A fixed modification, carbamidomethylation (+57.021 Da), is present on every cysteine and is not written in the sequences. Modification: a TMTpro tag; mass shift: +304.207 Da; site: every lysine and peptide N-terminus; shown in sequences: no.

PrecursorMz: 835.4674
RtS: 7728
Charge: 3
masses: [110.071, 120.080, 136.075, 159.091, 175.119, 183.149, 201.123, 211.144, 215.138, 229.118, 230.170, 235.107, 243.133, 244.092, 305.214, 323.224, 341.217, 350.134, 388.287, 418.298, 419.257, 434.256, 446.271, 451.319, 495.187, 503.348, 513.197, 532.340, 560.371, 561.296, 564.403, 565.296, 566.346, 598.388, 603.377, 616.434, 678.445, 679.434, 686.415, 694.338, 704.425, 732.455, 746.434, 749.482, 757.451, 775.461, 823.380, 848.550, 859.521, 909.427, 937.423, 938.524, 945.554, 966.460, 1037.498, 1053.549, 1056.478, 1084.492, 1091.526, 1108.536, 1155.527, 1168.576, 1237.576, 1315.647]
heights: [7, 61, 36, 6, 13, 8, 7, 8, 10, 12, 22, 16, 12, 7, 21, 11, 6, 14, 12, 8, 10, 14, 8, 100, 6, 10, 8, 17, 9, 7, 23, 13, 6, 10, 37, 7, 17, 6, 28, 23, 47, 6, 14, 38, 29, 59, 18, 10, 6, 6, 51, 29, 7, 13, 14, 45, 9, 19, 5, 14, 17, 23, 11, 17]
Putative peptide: NLATAYDN[+0.9840]FVELVANLK, 99%
Modified residues: deamidation on N8
Molecular formula: C102[13C]14H184N22[15N]4O34
Calculated mass: 2503.3819 Da
Mass error: -0.6 ppm
Protein's organism: Mus musculus
Matched peaks: 451.319 y1 +K, 564.403 y2 +L, 678.445 y3 +N, 749.482 y4 +A, 848.550 y5 +V, 419.257 b1 +N, 532.340 b2 +L, 603.377 b3 +A, 704.425 b4 +T, 775.461 b5 +A, 938.524 b6 +Y, 1053.549 b7 +D, 1168.576 b8 +N[+0.9840], 1315.647 b9 +F, 732.455 y4-NH3, 686.415 b4-H2O, 757.451 b5-H2O, 201.123 int VE-CO, 215.138 int EL-CO, 229.118 int VE, 235.107 int AY, 243.133 int EL, 350.134 int AYD, 120.080 imm F, 136.075 imm Y, 305.214 whole tag

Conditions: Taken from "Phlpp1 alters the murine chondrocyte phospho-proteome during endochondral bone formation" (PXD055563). The sample was taken from Mus musculus. The study asks whether the phosphatases Phlpp1 and Phlpp2 regulate endochondral ossification and how their loss changes chondrocyte signaling. Chondrocytes from wild type, Phlpp1-/-, Phlpp2-/- and Phlpp1/2 double knockout mice were profiled by TMTpro-multiplexed total and phospho-proteomics, alongside transcriptomics. Cell lysis in SDS/TEAB, S-trap trypsin digestion, TMTpro labelling, basic pH fractionation into 12 concatenated fractions; part analysed as total proteome, rest Fe-NTA phosphopeptide enriched; nanoLC C18 120 min gradient, Orbitrap Eclipse DDA. Digestion of the proteins employed trypsin.